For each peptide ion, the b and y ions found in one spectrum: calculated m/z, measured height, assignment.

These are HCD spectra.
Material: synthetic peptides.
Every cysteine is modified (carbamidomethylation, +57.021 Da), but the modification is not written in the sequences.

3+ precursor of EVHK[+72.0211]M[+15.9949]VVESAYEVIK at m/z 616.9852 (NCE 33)
147.113 18 y1
229.118 12 b2
260.197 23 y2
326.189 2 y5++
357.168 38 b5++
359.265 17 y3
361.708 1 y6++
366.177 8 b3
406.702 20 b6++
456.236 4 b7++
488.308 19 y4
520.758 1 b8++
566.293 22 b4
651.371 36 y5
713.329 70 b5
722.408 25 y6
795.379 10 b13++
809.440 64 y7
812.397 78 b6
911.466 15 b7
938.483 100 y8
1037.551 17 y9
1040.508 5 b8
1127.540 1 b9
1136.620 3 y10
1198.577 1 b10
1283.655 1 y11

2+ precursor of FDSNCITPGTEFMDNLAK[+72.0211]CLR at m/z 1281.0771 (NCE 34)
175.119 100 y1
263.103 36 b2
288.203 40 y2
350.135 17 b3
464.178 27 b4

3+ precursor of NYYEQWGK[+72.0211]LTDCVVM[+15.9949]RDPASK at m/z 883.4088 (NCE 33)
147.113 8 y1
234.145 22 y2
278.114 39 b2
305.182 5 y3
402.235 100 y4
441.177 41 b3
517.262 3 y5
570.219 7 b4
673.363 8 y6
698.278 2 b5
820.398 8 y7
882.935 8 y15++
884.357 3 b6
919.467 11 y8
1018.535 3 y9

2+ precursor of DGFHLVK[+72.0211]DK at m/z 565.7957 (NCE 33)
147.113 36 y1
173.056 4 b2
262.140 26 y2
320.124 2 b3
335.171 1 b6++
406.237 100 y6++
435.229 1 b7++
457.183 40 b4
462.256 52 y3
479.771 13 y7++
508.282 36 y8++
561.324 63 y4
570.267 34 b5
669.336 23 b6
674.408 80 y5
811.467 40 y6
869.452 15 b7
958.536 3 y7
984.479 11 b8

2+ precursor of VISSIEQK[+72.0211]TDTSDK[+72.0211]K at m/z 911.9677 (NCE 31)
147.113 26 y1
213.160 100 b2
300.192 31 b3
347.229 72 y2
387.224 32 b4
433.709 1 y7++
462.256 19 y3
479.266 2 b8++
500.308 7 b5
533.767 1 y8++
549.288 32 y4
597.796 6 y9++
629.350 8 b6
650.336 51 y5
662.317 1 y10++
718.859 2 y11++
738.857 1 b13++
757.409 5 b7
762.375 1 y12++
765.362 41 y6
805.891 1 y13++
862.433 2 y14++
866.410 85 y7
957.525 6 b8
1066.526 55 y8
1173.600 1 b10
1194.585 31 y9
1274.647 1 b11
1323.627 64 y10
1436.712 15 y11
1523.744 8 y12
1610.776 28 y13

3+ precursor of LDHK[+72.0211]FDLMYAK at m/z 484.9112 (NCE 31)
147.113 65 y1
191.110 3 y3++
218.150 75 y2
229.118 12 b2
256.630 6 y4++
283.650 5 b4++
313.173 6 y5++
357.184 2 b5++
366.177 19 b3
370.686 1 y6++
381.213 100 y3
414.698 41 b6++
471.240 3 b7++
512.254 83 y4
536.760 2 b8++
544.278 1 y8++
566.293 27 b4
612.808 6 y9++
618.292 2 b9++
625.338 37 y5
670.321 15 y10++
713.362 17 b5
740.365 19 y6
828.389 66 b6
887.433 9 y7
941.473 21 b7
1072.513 4 b8
1087.549 8 y8

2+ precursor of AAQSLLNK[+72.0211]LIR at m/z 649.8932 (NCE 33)
143.081 19 b2
175.119 29 y1
271.140 13 b3
288.203 19 y2
358.172 9 b4
358.227 1 y5++
401.287 15 y3
414.769 1 y6++
471.256 4 b5
584.340 1 b6
601.403 15 y4
715.446 62 y5
828.530 100 y6
898.499 3 b8
941.614 43 y7
1028.646 98 y8
1156.705 10 y9

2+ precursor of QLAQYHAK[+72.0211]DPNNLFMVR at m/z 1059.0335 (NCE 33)
175.119 12 y1
242.150 7 b2
274.187 2 y2
313.187 10 b3
405.228 3 y3
441.246 4 b4
552.296 4 y4
604.309 1 b5
665.380 3 y5
741.368 3 b6
757.383 7 y12++
779.423 2 y6
812.405 3 b7
838.914 1 y13++
893.466 1 y7
902.944 1 y14++
938.462 2 y15++
990.519 100 y8
1012.521 3 b8
1105.546 11 y9
1127.548 2 b9
1305.662 15 y10
1376.699 22 y11
1513.758 14 y12
1676.821 5 y13
1875.917 1 y15

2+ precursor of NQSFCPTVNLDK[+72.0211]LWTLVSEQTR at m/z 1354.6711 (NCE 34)
175.119 23 y1
243.109 85 b2
276.167 10 y2
330.141 31 b3
404.225 30 y3
477.209 8 b4
533.268 15 y4
620.300 100 y5
719.368 50 y6
832.452 46 y7
933.500 72 y8
1119.579 94 y9
1232.663 55 y10
1432.779 55 y11
1547.806 43 y12
1660.891 20 y13
1774.933 54 y14
1874.002 11 y15
1975.049 3 y16